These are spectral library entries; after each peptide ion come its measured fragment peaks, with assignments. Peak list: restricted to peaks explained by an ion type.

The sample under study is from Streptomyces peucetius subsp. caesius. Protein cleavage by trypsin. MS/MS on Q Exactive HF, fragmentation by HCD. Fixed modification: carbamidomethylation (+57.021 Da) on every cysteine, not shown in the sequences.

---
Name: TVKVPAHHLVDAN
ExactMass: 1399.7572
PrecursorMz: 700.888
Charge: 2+
peaks:
- [110.07, 61, "imm. H"]
- [133.06, 18, "y1"]
- [173.13, 94, "a2"]
- [187.07, 15, "y2-17"]
- [201.12, 21, "b2"]
- [228.17, 26, "VK internal"]
- [251.15, 13, "HL internal"]
- [275.13, 14, "HH internal"]
- [306.16, 17, "PAH internal"]
- [329.22, 18, "b3"]
- [410.28, 32, "b4-18"]
- [428.29, 91, "b4"]
- [443.22, 27, "PAHH internal"]
- [556.30, 27, "PAHHL internal"]
- [655.37, 43, "PAHHLV internal"]
- [668.34, 23, "y6"]
- [733.43, 15, "b7"]
- [805.40, 15, "y7"]
- [956.46, 27, "y9-17"]
- [973.49, 100, "y9"]
- [1072.55, 17, "y10"]
- [1200.63, 13, "y11"]
ID confidence: secure

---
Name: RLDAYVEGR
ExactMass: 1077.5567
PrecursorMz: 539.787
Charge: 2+
peaks:
- [84.04, 9, "imm. E-18"]
- [86.10, 22, "imm. L/I"]
- [102.06, 15, "imm. E"]
- [112.09, 26, "imm. R-17"]
- [157.11, 14, "y1-18"]
- [158.09, 32, "y1-17"]
- [175.12, 54, "y1"]
- [215.11, 22, "y2-17"]
- [232.14, 100, "y2"]
- [385.22, 41, "b3"]
- [456.25, 9, "b4"]
- [530.78, 9, "parent-18(2+)"]
- [531.27, 59, "parent-17(2+)"]
- [602.30, 10, "b5-17"]
- [619.32, 20, "b5"]
- [690.39, 13, "a6"]
- [694.35, 55, "y6"]
- [701.36, 9, "b6-17"]
- [718.39, 27, "b6"]
- [809.38, 17, "y7"]
- [830.40, 8, "b7-17"]
- [847.43, 36, "b7"]
- [922.47, 18, "y8"]
ID confidence: secure